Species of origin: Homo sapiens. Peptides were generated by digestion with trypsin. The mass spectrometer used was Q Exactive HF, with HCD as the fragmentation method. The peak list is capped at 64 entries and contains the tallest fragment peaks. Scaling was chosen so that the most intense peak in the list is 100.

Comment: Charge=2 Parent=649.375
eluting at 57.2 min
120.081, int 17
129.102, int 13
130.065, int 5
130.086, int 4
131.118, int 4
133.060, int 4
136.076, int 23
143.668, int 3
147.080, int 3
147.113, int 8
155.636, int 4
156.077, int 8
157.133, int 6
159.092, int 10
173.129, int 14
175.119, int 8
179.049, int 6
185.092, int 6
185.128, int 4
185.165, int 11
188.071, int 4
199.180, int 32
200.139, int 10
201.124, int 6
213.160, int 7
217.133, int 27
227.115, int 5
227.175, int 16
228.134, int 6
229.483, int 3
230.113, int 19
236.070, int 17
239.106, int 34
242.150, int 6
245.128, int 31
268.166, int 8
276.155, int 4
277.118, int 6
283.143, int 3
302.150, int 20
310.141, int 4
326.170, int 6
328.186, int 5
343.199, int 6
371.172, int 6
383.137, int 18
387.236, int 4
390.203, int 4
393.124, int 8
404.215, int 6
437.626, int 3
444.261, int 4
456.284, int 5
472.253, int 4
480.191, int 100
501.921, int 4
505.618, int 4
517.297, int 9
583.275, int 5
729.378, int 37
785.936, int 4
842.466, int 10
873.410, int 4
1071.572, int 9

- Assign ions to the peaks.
  729.38 y6+; 199.18 a2+; 227.18 b2+; 129.10 y1-H2O+; 842.47 y7+; 1071.57 y9+; 517.30 y4+; 147.11 y1+; 326.17 internal-LPD; 404.22 y3+; 343.20 internal-ITQ; 456.28 b4+; 583.28 internal-PDIQE; 130.09 y1-NH3+; 276.16 y2+

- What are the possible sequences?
  1. LITQLPDIQEK (0.99)

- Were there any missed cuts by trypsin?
  No site was missed.

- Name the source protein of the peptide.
  Nesprin-2 (SYNE2, Q8WXH0), residues 5040 to 5050.